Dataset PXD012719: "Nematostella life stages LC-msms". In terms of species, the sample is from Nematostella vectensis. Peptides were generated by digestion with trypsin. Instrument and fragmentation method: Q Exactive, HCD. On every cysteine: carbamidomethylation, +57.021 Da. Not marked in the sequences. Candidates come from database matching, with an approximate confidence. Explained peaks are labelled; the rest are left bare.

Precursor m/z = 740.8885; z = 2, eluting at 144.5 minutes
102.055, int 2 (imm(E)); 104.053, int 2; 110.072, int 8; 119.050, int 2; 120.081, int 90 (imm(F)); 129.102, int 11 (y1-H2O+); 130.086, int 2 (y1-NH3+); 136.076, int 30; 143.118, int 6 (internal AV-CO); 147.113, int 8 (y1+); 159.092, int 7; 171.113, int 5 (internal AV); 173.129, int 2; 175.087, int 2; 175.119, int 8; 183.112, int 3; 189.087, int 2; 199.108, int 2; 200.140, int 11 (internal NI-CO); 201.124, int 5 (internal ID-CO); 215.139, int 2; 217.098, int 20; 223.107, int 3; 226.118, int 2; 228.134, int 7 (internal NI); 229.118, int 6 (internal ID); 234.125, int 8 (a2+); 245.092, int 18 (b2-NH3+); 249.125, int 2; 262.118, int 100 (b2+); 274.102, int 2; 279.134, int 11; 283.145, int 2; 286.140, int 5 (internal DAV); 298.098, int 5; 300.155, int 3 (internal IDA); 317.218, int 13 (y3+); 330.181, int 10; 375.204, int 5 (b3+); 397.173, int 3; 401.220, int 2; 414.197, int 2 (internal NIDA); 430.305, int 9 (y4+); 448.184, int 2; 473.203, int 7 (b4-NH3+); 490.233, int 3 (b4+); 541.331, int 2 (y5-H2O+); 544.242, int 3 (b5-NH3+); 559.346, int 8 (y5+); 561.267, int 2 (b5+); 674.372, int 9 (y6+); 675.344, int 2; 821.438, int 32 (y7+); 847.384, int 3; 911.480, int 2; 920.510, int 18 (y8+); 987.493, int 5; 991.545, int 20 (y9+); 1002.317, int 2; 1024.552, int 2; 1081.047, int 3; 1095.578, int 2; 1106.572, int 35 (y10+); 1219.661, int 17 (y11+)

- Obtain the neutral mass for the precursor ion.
  Subtract 1.00728 from the m/z and multiply the result by 2: 1479.762 Da.

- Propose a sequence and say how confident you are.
  FNIDAVFDELGLK
How sure: confident
Runners-up: -

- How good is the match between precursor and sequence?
  Theory gives m/z 740.8877; the error is then +1.0 ppm.

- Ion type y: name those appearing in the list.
  y1, y3, y4, y5, y6, y7, y8, y9, y10 and y11.